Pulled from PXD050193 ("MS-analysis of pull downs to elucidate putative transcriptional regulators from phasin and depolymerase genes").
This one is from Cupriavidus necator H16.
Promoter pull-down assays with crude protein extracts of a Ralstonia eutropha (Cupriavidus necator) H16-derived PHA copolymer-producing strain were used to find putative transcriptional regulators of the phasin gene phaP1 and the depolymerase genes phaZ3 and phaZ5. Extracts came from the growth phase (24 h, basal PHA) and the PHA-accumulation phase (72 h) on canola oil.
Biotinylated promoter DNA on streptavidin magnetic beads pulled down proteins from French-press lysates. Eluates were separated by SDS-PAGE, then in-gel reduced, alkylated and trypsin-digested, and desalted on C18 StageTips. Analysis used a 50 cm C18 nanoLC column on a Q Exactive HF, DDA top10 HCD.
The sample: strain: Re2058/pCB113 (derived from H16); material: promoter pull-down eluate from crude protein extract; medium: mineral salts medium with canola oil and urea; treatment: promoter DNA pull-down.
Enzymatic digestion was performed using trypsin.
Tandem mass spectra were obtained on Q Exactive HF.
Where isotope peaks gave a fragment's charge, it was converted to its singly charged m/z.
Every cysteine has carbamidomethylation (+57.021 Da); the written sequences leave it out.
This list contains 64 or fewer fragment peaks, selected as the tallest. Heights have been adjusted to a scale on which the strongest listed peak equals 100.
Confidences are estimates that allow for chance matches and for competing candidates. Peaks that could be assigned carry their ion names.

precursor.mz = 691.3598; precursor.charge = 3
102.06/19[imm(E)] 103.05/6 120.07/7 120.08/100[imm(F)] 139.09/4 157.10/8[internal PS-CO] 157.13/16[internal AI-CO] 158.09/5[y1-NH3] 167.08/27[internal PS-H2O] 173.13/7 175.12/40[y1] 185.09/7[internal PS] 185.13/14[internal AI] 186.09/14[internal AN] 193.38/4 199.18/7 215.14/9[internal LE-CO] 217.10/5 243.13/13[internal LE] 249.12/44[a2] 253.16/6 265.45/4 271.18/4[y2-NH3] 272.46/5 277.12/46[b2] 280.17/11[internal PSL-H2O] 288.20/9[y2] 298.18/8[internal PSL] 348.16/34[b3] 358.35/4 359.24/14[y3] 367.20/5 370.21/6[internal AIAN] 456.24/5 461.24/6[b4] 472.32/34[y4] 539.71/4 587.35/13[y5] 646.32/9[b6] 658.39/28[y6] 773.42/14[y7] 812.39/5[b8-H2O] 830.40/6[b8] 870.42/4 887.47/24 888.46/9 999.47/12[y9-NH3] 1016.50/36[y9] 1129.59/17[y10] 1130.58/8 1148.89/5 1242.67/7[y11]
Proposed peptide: FEAIANPSLLENDADLAIR 0.99
Bond coverage: 14 of 18
Protein: Chaperone protein HtpG (htpG, Q0K8D7)
Residues: 49-67
Residues whose order the peaks leave open: F1-E2, A5-N6, P7-S8, E11-N12